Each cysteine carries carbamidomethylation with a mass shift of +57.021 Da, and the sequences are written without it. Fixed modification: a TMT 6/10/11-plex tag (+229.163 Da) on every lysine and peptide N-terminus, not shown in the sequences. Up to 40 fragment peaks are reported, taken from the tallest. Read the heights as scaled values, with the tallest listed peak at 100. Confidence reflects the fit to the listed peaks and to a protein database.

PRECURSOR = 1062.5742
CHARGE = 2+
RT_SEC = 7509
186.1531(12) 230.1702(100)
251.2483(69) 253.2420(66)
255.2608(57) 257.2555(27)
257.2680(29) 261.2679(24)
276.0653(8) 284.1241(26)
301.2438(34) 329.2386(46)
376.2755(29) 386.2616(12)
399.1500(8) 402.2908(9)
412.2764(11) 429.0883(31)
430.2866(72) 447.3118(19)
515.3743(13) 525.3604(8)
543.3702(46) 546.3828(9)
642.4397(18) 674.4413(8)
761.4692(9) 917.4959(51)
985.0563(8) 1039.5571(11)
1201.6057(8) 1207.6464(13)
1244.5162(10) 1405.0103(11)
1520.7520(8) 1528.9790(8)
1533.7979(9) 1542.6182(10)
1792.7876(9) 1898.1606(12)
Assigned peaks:
230.1702  intact tag
276.0653  internal-CD
284.1241  internal-DPA
301.2438  a1
329.2386  b1
376.2755  y1
399.1500  internal-DPAD
402.2908  a2
412.2764  b2-H2O
430.2866  b2
447.3118  y2
515.3743  a3
525.3604  b3-H2O
543.3702  b3
546.3828  y3
642.4397  b4
674.4413  y4
761.4692  y5
917.4959  b6
1039.5571  y7
1207.6464  y9
Interpretation: VTIVCDPADYSQVAK
Chance of being right: 99%
PTMs: only the fixed ones
Elemental formula: C88[13C]8H156N20[15N]2O29S
Calculated mass: 2123.1338 Da
Mass error: +0.0 ppm
Explained intensity: 57%
Measured neutral mass: 2123.134 Da
Stretches of unproven order: C5-D6, P7-A8, D9-Y10

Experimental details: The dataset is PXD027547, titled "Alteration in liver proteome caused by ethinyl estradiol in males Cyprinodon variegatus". The sample was taken from Cyprinodon variegatus. Experimental condition: run type: fraction series; material: liver; sex: male; TMT mix: 5 ethinyl estradiol 100 ng/L pools and 5 solvent control (DMSO) pools; time: 7 days exposure. Cleavage enzyme: trypsin. The instrument in this experiment was LTQ Orbitrap Elite.